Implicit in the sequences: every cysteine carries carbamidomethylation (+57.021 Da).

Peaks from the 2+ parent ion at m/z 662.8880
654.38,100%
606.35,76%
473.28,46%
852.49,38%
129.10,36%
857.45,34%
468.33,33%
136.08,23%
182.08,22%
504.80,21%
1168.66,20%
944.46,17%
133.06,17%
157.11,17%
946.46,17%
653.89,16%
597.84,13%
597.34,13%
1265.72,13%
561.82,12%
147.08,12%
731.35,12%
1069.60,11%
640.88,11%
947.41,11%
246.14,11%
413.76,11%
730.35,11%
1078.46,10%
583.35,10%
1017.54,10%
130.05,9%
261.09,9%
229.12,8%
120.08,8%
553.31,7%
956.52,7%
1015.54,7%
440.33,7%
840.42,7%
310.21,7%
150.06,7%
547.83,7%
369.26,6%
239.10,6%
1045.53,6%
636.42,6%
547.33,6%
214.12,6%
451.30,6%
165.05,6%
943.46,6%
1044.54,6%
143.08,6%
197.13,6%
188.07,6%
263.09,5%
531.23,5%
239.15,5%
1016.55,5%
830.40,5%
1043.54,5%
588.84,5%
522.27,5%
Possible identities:
* RVLVPATDRNAL [very high]
Formula: C57H101N19O17 | Precursor mass error: -0.6 ppm | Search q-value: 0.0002 | Source protein: Eukaryotic translation initiation factor 3 subunit E (EIF3E, P60228) | Residues: 155-166 | Measured neutral mass: 1323.761 Da | Order not shown by the fragments: P5-A6, T7-D8
Assignments: 473.28: y4, 857.45: y8, 956.52: y9, 1069.60: y10, 1168.66: y11, 369.26: b3, 468.33: b4, 636.42: b6, 852.49: b8, 504.80: b9^2+, 561.82: b10^2+, 597.34: b11^2+, 840.42: y8-NH3, 239.15: b2-NH3, 451.30: b4-NH3, 553.31: b10-NH3^2+, 440.33: a4, 653.89: p-H2O^2+, 654.38: p-NH3^2+, 197.13: int. VP, 310.21: int. LVP

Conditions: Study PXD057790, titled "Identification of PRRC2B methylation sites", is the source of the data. The origin of the sample is Homo sapiens. The digestion used chymotrypsin. The fragmentation method was HCD, and the measurements were made on Q Exactive.